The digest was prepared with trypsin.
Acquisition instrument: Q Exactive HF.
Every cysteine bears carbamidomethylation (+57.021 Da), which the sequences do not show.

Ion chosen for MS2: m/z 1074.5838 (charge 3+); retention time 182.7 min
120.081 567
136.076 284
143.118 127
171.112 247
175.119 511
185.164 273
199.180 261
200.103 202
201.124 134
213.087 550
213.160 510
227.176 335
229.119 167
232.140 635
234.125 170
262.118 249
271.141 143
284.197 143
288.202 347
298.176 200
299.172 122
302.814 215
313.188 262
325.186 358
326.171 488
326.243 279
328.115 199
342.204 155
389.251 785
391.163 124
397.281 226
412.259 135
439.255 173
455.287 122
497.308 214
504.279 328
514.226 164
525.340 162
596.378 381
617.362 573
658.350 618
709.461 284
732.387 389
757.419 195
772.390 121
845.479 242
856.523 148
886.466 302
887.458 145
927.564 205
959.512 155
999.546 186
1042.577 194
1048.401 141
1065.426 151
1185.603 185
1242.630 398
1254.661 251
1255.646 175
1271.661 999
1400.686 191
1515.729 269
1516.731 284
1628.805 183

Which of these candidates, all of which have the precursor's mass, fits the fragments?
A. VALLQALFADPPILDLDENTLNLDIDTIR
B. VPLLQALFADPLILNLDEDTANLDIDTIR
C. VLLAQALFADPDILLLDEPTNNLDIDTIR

C, namely VLLAQALFADPDILLLDEPTNNLDIDTIR. The b and y ions that match come to 17 for A, 8 for B and 21 for C.

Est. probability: 0.99
Fragment ions: 175.119 y1 | 288.202 y2 | 389.251 y3 | 504.279 y4 | 617.362 y5 | 732.387 y6 | 845.479 y7 | 959.512 y8 | 1271.661 y11 | 1400.686 y12 | 1515.729 y13 | 1628.805 y14 | 213.160 b2 | 326.243 b3 | 397.281 b4 | 525.340 b5 | 596.378 b6 | 709.461 b7 | 856.523 b8 | 927.564 b9 | 1254.661 b12 | 185.164 a2 | 199.180 int LL-28 | 200.103 int AQ | 201.124 int DI-28 | 213.087 int DP | 227.176 int LL | 229.119 int DI | 271.141 int AQA | 313.188 int LAQ | 326.171 int PDI | 328.115 int DPD | 342.204 int DIL | 439.255 int PDIL | 455.287 int DILL | 120.081 immonium F | 1516.731 y13 iso1